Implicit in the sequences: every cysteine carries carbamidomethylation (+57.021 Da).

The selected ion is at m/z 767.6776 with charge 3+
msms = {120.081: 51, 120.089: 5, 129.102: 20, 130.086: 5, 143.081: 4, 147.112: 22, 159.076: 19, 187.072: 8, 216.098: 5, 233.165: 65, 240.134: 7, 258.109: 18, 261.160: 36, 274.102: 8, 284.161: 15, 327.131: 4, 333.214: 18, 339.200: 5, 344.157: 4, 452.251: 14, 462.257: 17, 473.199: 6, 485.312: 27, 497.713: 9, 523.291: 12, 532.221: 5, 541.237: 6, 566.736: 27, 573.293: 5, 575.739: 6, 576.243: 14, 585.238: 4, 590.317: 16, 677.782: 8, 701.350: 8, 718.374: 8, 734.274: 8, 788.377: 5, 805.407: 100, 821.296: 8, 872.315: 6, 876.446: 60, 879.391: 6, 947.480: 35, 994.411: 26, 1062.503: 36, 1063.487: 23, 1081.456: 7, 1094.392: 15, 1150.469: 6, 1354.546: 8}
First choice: FLMKDDEDSSADAASQQESVK [secure]
Precursor mass error: -0.2 ppm; Explained intensity: 78%; Backbone bonds with an ion: 13 of 20; Protein: glutamate synthase (NADH) (LOC101254281, A0A3Q7FKX4); Location: 2183-2203; Protein's organism: Solanum lycopersicum; Order taken from the database: F1-L2, M3-E7, S10-A11, S19-V20
Explained peaks: [(147.11, "y1 +K"), (333.21, "y3 +SV"), (462.26, "y4 +E"), (590.32, "y5 +Q"), (718.37, "y6 +Q"), (805.41, "y7 +S"), (876.45, "y8 +A"), (947.48, "y9 +A"), (1062.50, "y10 +D"), (261.16, "b2 +FL"), (879.39, "b7"), (994.41, "b8 +D"), (497.71, "b8²⁺"), (1081.46, "b9 +S"), (541.24, "b9²⁺"), (1354.55, "b12 +SAD"), (677.78, "b12²⁺"), (129.10, "y1-H2O"), (130.09, "y1-NH3"), (573.29, "y5-NH3"), (701.35, "y6-NH3"), (788.38, "y7-NH3"), (532.22, "b9-H2O²⁺"), (1150.47, "b10-H2O"), (575.74, "b10-H2O²⁺"), (233.17, "a2"), (143.08, "int. AA"), (159.08, "int. SA"), (187.07, "int. AD"), (216.10, "int. SQ"), (258.11, "int. QE"), (274.10, "int. SAD"), (344.16, "int. SQQ"), (473.20, "int. SQQE"), (120.08, "Imm-F")]

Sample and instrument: Sample organism: Solanum lycopersicum. Recorded for this sample: strain: Micro-Tom; material: stamens from 10 mm floral buds. Cleaved with trypsin. Mass spectrometer used: Q Exactive.